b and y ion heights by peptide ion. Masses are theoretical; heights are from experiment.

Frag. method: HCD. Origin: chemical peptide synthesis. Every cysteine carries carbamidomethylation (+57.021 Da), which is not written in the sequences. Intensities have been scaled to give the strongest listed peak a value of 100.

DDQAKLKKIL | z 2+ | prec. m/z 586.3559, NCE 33
132.102 8 y1
231.061 27 b2
245.186 33 y2
359.120 43 b3
373.281 17 y3
430.157 32 b4
464.267 44 b8++
471.329 12 y8++
501.376 11 y4
520.809 100 b9++
528.842 14 y9++
558.252 7 b5
614.460 10 y5
671.336 31 b6
742.555 13 y6
799.431 15 b7
813.592 13 y7
927.526 17 b8
1040.610 1 b9

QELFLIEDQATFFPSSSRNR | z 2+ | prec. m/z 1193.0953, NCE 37
175.119 33 y1
258.108 77 b2
371.193 65 b3
518.261 17 b4
699.350 100 y12++
756.863 19 y13++
803.412 32 y7
950.480 12 y8
1064.545 21 y18++
1397.692 23 y12

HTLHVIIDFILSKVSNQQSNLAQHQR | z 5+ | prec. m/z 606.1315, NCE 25
175.119 8 y1
220.622 5 y3++
239.114 3 b2
245.132 27 b4++
294.666 71 b5++
303.178 9 y2
320.170 7 y5++
351.208 84 b6++
376.712 6 y6++
407.750 30 b7++
433.733 5 y7++
440.236 17 y3
465.264 52 b8++
477.249 8 y8++
489.257 49 b4
506.633 5 b13+++
538.798 43 b9++
539.656 5 b14+++
541.279 12 y9++
546.620 5 y14+++
568.295 22 y4
575.631 26 y15+++
588.325 54 b5
595.340 31 b10++
605.308 7 y10++
613.326 59 y16+++
639.332 25 y5
651.020 45 y17+++
651.882 12 b11++
662.329 7 y11++
695.398 9 b12++
700.043 38 y18+++
701.409 20 b6
705.845 25 y12++
738.386 100 y19+++
752.416 9 y6
755.379 21 y13++
759.446 5 b13++
776.080 99 y20+++
813.775 27 y21+++
852.496 13 b15++
862.943 17 y15++
866.459 5 y7
919.485 11 y16++
929.520 6 b8
953.491 9 y8
976.027 6 y17++
1076.589 5 b9

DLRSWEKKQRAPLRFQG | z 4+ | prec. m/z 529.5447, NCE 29
385.219 5 b3
394.190 4 b6++
400.904 11 y10+++
443.246 17 b10+++
443.602 100 y11+++
466.925 7 b11+++
472.775 9 y8++
499.276 5 b12+++
507.267 5 y4
522.285 16 b8++
536.804 50 y9++
577.653 10 y14+++
600.852 97 y10++
629.687 13 y15+++
638.027 8 b15+++
658.331 23 b5
664.899 57 y11++
717.404 12 y6
729.420 15 y12++
787.373 40 b6
915.468 8 b7

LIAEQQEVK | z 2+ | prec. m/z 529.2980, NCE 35
147.113 10 y1
227.175 33 b2
246.181 6 y2
298.213 4 b3
316.174 1 y5++
375.224 6 y3
416.214 1 y7++
427.255 1 b4
472.756 2 y8++
503.282 7 y4
631.341 11 y5
760.384 14 y6
831.421 100 y7
944.505 8 y8

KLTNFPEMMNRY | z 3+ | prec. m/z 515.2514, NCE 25
182.081 27 y1
242.186 4 b2
292.136 11 y4++
302.676 3 b5++
338.182 4 y2
343.234 4 b3
351.203 15 b6++
357.657 25 y5++
415.724 8 b7++
452.225 43 y3
457.277 25 b4
470.704 91 y7++
481.244 3 b8++
544.239 8 y8++
583.266 81 y4
604.345 100 b5
681.836 7 b11++
701.398 1 b6
714.306 79 y5
830.441 50 b7
843.349 28 y6
940.402 16 y7
961.481 11 b8

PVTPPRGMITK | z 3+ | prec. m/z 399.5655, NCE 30
147.113 35 y1
197.128 37 b2
248.160 26 y2
298.176 11 b3
353.206 1 b7++
353.207 1 y6++
401.734 5 y7++
418.726 6 b8++
450.260 100 y8++
492.282 4 b5
492.285 4 y4
500.784 67 y9++
549.307 4 y5
550.318 18 y10++
705.404 2 b7
705.408 2 y6
802.460 29 y7
836.445 12 b8
899.513 42 y8
949.529 1 b9
1000.561 2 y9

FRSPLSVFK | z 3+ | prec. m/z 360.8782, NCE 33
147.113 45 y1
152.592 1 b2++
196.108 13 b3++
197.128 2 y3++
244.634 3 b4++
294.181 80 y2
304.177 37 b2
391.209 100 b3
393.250 8 y3
480.282 41 y4
488.262 5 b4
593.366 3 y5
601.346 9 b5
688.378 3 b6

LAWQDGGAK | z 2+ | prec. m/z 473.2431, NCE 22
147.113 1 y1
185.128 40 b2
218.150 1 y2
332.193 4 y4
371.208 6 b3
381.182 83 y7++
416.701 8 y8++
447.220 12 y5
499.266 2 b4
575.278 27 y6
614.293 1 b5
761.358 100 y7
832.395 37 y8

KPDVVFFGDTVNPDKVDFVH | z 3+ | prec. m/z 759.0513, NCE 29
156.077 100 y1
226.155 12 b2
255.145 8 y2
341.182 11 b3
372.706 5 y6++
402.214 10 y3
430.219 2 y7++
440.250 11 b4
478.745 30 y8++
503.256 3 b9++
517.241 9 y4
535.767 16 y9++
539.319 14 b5
553.779 11 b10++
585.301 3 y10++
616.309 10 y5
635.825 7 y11++
686.387 16 b6
721.849 5 y13++
744.404 8 y6
766.375 1 b14++
795.383 7 y14++
833.456 11 b7
859.431 6 y7
868.918 12 y15++
879.957 2 b16++
890.477 5 b8
918.452 9 y16++
937.470 7 b17++
956.484 33 y8
967.986 4 y17++
1005.504 14 b9
1011.004 5 b18++
1025.500 6 y18++
1060.539 6 b19++
1070.526 14 y9
1074.026 11 y19++
1106.552 15 b10
1169.595 2 y10
1205.620 7 b11
1319.663 8 b12